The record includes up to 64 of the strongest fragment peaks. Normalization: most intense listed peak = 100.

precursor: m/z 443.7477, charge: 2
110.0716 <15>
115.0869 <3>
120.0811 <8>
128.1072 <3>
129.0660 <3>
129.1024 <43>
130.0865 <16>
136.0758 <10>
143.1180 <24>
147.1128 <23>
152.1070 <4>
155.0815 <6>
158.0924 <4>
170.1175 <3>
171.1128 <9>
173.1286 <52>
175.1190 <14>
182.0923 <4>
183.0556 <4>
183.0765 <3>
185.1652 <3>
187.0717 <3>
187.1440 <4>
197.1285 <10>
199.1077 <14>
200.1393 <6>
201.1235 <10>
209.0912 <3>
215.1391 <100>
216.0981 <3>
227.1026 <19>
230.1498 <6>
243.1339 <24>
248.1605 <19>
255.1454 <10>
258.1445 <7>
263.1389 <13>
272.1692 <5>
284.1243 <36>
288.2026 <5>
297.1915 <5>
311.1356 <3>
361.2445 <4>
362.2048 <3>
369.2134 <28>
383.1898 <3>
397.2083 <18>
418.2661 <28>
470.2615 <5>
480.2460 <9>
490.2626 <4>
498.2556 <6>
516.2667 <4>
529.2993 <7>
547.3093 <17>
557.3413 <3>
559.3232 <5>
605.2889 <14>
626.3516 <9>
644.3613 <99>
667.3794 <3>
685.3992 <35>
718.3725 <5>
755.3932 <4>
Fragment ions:
* 147.11 = y1
* 248.16 = y2
* 361.24 = y3
* 418.27 = y4
* 547.31 = y5
* 644.36 = y6
* 243.13 = b2
* 129.10 = y1-H2O
* 130.09 = y1-NH3
* 230.15 = y2-H2O
* 201.12 = y4-NH3++
* 529.30 = y5-H2O
* 626.35 = y6-H2O
* 755.39 = y7-H2O
* 215.14 = a2
* 143.12 = int(GL-CO)
* 171.11 = int(GL)
* 187.07 = int(EG)
* 199.11 = int(EP-CO)
* 209.09 = int(EP-H2O)
* 227.10 = int(EP)
* 284.12 = int(PEG)
* 397.21 = int(PEGL)
* 498.26 = int(PEGLT)
Suggested sequence: LEPEGLTK
Conf.: very high
Mods: none
Monoisotopic mass: 885.4807 Da
Precursor mass error: +0.1 ppm
Matched intensity: 62%
Bonds covered: 6 of 7
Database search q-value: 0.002
Measured neutral mass: 885.481 Da
Order not fixed by the main ion series: L1-E2

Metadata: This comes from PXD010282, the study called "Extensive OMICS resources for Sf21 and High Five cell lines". The study's record names Spodoptera frugiperda and Trichoplusia ni. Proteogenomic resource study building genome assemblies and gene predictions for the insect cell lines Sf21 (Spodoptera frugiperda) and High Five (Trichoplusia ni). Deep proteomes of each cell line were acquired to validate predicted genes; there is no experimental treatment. Conditions of this sample: strain: Sf21; material: cells; extract: tryptic peptides, high pH reversed-phase prefractionated; method: MaxQuant Andromeda peak list, HCD FTMS. Protein digestion was performed with trypsin. The peak lists were processed by MaxQuant, which moves fragments of known charge to their 1+ m/z.